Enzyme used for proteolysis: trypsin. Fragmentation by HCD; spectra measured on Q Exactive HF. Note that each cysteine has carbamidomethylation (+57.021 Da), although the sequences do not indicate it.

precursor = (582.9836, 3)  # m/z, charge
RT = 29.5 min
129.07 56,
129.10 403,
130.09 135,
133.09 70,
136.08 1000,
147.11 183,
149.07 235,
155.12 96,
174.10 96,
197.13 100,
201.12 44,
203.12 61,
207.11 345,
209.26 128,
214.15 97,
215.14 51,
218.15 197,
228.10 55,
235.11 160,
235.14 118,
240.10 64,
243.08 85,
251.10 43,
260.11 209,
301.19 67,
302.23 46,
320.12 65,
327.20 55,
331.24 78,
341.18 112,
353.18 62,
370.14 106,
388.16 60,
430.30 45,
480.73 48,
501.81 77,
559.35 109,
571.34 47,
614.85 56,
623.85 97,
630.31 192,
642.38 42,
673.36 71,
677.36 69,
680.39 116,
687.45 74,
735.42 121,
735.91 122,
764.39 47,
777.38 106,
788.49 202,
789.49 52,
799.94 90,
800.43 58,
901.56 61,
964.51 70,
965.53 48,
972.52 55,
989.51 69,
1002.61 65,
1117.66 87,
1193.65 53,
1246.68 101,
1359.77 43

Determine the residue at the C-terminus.
Lysine, symbol K.

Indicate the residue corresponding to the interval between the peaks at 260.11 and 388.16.
The gap amounts to 128.05; the matching residue is glutamine (Q) at residue mass 128.06.

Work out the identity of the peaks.
  147.11 y(1) +K
  218.15 y(2) +A
  331.24 y(3) +L
  430.30 y(4) +V
  559.35 y(5) +E
  687.45 y(6) +K
  788.49 y(7) +T
  901.56 y(8) +L
  1002.61 y(9) +T
  501.81 y(9)²⁺
  1117.66 y(10) +D
  1246.68 y(11) +E
  623.85 y(11)²⁺
  1359.77 y(12) +L
  680.39 y(12)²⁺
  260.11 b(2) +MQ
  388.16 b(3) +Q
  129.10 y(1)-H2O
  130.09 y(1)-NH3
  201.12 y(2)-NH3
  614.85 y(11)-H2O²⁺
  735.42 y(13)-H2O²⁺
  735.91 y(13)-NH3²⁺
  799.94 y(14)-NH3²⁺
  243.08 b(2)-NH3

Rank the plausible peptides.
MQQLEDTLTKEVLAK
Assignment confidence: high
Alternatives: none in contention

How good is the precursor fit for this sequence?
The theoretical m/z is 582.9817, which gives an error of +3.2 ppm.

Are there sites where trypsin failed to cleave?
No cut occurred after K10, so the count is 1.

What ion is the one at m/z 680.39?
The peak at m/z 680.39 is y(12)²⁺: the last 12 residues (LEDTLTKEVLAK), charge 2+.